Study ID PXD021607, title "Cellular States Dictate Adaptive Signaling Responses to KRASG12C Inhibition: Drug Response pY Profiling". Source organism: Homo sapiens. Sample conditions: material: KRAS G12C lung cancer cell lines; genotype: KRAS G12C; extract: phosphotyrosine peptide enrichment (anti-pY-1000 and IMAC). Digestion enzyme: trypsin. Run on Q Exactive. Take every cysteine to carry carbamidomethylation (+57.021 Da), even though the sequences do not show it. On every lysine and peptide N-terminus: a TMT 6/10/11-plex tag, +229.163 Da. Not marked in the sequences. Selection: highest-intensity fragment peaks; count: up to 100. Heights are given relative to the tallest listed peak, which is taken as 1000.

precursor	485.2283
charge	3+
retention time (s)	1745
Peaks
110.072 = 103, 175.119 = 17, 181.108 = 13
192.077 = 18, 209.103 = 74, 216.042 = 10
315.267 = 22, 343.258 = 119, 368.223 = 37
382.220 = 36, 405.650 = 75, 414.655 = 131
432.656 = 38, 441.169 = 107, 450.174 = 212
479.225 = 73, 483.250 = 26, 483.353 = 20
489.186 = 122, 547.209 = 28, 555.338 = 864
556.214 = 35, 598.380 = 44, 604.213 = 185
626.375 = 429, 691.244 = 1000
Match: LPDAHSDY(ph)AR, 0.99
Modified residues: phosphorylation on Y8 | Monoisotopic mass: 1452.6601 Da | Explained intensity: 96% | Bonds covered: 7 of 9 | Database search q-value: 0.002 | Protein match: RNA-binding protein 14 (RBM14, Q96PK6) | Observed mass: 1452.663 Da | Order taken from the database: P2-D3, Y8-A9
Peak annotations:
691.244 y5
555.338 b3
626.375 b4
450.174 y7 2+
604.213 y4
414.655 y6 2+
489.186 y3
343.258 b1
441.169 y7-H2O 2+
110.072 imm. H
405.650 y6-H2O 2+
209.103 AH internal
479.225 p-H2O 3+
598.380 a4
382.220 b5 2+
556.214 y9 2+
547.209 y9-H2O 2+
483.250 b7 2+
175.119 y1
181.108 AH-CO internal
216.042 imm. Y(ph)